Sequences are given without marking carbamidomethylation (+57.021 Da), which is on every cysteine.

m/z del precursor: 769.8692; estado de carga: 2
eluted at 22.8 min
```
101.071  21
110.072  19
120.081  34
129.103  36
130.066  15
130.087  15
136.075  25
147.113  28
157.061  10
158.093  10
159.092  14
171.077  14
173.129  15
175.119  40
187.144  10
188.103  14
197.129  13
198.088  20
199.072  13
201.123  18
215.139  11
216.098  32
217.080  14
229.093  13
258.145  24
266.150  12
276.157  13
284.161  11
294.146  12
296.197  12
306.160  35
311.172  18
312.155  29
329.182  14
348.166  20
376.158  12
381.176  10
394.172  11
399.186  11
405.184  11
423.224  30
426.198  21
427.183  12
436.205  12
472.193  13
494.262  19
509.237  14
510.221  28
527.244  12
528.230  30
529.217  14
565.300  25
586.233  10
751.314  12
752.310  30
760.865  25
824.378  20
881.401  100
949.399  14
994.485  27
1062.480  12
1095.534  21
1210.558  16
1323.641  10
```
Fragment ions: 881.401 y9, 129.103 y1-H2O, 120.081 imm. F, 216.098 b2, 423.224 y3, 528.230 b5-NH3, 312.155 b3-NH3, 147.113 y1, 994.485 y10, 565.300 y5, 760.865 precursor-H2O++, 258.145 y2-H2O, 426.198 b4-H2O, 101.071 a1, 1095.534 y11, 824.378 y8, 198.088 b2-H2O, 494.262 y4, 201.123 internal-SL, 311.172 b3-H2O, 1210.558 y12, 173.129 internal-SL-CO, 130.087 y1-NH3, 329.182 b3, 188.103 a2, 217.080 internal-DT, 199.072 b2-NH3, 197.129 internal-TI-H2O, 276.157 y2, 527.244 b5-H2O, 427.183 b4-NH3, 215.139 internal-TI, 187.144 internal-TI-CO, 1323.641 y13
Candidates, best first: {"QSLDTIGGSDAAFEK": "almost certain"}
Mods: none
Precursor error: -1.4 ppm
Intensity explained: 61%
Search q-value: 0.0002
Protein: DNA-directed RNA polymerase II subunit RPB1 (RPO21, P04050)
Protein positions: 881-895
Species: Saccharomyces cerevisiae
Neutral mass: 1537.724 Da

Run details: The sample was taken from Saccharomyces cerevisiae. Experimental condition: material: affinity-purified protein complexes from cell lysate; medium: YPD rich medium; time: grown to OD600 1.0; extract: anti-FLAG or IgG bead affinity purification, on-bead trypsin digest. Digest: trypsin. The instrument was Q Exactive HF, and the fragmentation method was HCD.